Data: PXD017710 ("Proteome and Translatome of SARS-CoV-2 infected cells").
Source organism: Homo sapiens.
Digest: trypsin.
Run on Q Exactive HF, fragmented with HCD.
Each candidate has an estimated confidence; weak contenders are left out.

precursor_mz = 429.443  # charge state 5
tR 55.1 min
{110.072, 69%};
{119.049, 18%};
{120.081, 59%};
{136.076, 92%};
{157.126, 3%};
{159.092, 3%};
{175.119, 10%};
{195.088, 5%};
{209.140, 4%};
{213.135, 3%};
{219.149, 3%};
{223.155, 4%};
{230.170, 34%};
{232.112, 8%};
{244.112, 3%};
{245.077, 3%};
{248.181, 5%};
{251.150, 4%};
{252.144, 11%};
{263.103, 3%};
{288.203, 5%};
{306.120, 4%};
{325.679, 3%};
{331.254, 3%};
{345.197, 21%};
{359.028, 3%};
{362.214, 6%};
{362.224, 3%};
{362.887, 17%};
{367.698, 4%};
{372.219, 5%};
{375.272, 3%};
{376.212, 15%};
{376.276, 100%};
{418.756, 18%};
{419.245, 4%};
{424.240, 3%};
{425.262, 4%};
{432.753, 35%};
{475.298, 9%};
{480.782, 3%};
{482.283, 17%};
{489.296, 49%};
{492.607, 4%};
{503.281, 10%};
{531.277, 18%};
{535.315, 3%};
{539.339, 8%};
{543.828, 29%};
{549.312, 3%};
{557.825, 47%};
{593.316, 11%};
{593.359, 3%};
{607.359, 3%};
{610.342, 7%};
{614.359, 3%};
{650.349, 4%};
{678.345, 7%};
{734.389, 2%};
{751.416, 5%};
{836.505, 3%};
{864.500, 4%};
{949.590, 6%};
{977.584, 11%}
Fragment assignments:
* 110.072 = H immonium
* 120.081 = F immonium
* 136.076 = Y immonium
* 223.155 = int(HL-CO)
* 230.170 = intact tag
* 245.077 = int(DE)
* 251.150 = int(HL)
* 263.103 = int(FD)
* 367.698 = b4-NH3++
* 372.219 = b7+++
* 376.212 = b4++
* 376.276 = y1
* 424.240 = b5-NH3++
* 432.753 = b5++
* 480.782 = b6-NH3++
* 489.296 = b6++
* 492.607 = b10+++
* 539.339 = y2
* 549.312 = b7-NH3++
* 557.825 = b7++
* 607.359 = b8++
* 614.359 = b3
* 734.389 = b4-NH3
* 751.416 = b4
* 836.505 = a5
* 864.500 = b5
* 949.590 = a6
* 977.584 = b6
Best match: [TMT6plex]-NRNHLLHVFDEYK[TMT6plex]
Estimated confidence: 99%
Modified residues: a TMT 6/10/11-plex tag on the N-terminus and a TMT 6/10/11-plex tag on K13 | Monoisotopic mass: 2142.1740 Da | Organism: Homo sapiens | Stretches of unproven order: N1-N3, F9-D10